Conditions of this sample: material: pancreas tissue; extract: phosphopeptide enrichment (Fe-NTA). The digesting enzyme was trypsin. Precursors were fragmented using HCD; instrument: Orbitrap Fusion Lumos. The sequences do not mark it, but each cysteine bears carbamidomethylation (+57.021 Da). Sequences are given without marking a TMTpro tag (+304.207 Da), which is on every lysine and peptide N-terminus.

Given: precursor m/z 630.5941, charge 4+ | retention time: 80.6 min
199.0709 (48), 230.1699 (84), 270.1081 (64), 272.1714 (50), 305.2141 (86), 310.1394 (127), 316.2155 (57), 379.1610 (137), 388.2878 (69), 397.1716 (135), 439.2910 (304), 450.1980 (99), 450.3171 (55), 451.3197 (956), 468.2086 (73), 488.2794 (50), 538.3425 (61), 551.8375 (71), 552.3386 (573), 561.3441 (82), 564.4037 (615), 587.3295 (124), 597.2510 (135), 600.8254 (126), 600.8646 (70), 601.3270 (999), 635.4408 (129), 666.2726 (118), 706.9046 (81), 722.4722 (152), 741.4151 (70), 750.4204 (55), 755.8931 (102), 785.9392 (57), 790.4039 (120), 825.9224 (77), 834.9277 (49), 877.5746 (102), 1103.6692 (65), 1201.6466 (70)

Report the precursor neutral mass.
Mass (neutral) 2518.347 Da, computed as (m/z − 1.00728) × 4.

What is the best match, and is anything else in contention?
KAS(+79.97)PEPPDSAESALK, 99%

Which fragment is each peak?
cleaved tag (305.2141) | int(PPD) (310.1394) | int(PPDS) (397.1716) | b3-H3PO4^2 (439.2910) | y1 (451.3197) | int(PPDSA) (468.2086) | b3^2 (488.2794) | b5-H3PO4^2 (552.3386) | y2 (564.4037) | int(PPDSAE) (597.2510) | b6-H3PO4^2 (600.8646) | b5^2 (601.3270) | y3 (635.4408) | b8-H3PO4^2 (706.9046) | y4 (722.4722) | b9-H3PO4^2 (750.4204) | b8^2 (755.8931) | b10-H3PO4^2 (785.9392) | b9-H2O^2 (790.4039) | b10-H2O^2 (825.9224) | b10^2 (834.9277) | b3-H3PO4 (877.5746) | b5-H3PO4 (1103.6692) | b5 (1201.6466)

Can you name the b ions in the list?
b3, b5, b8 and b10.

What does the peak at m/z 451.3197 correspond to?
The peak at m/z 451.3197 is assigned to y1, which represents the last residue (K), charge 1+.

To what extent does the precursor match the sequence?
Taking 630.5948 as the calculated m/z, the error equals -1.1 ppm.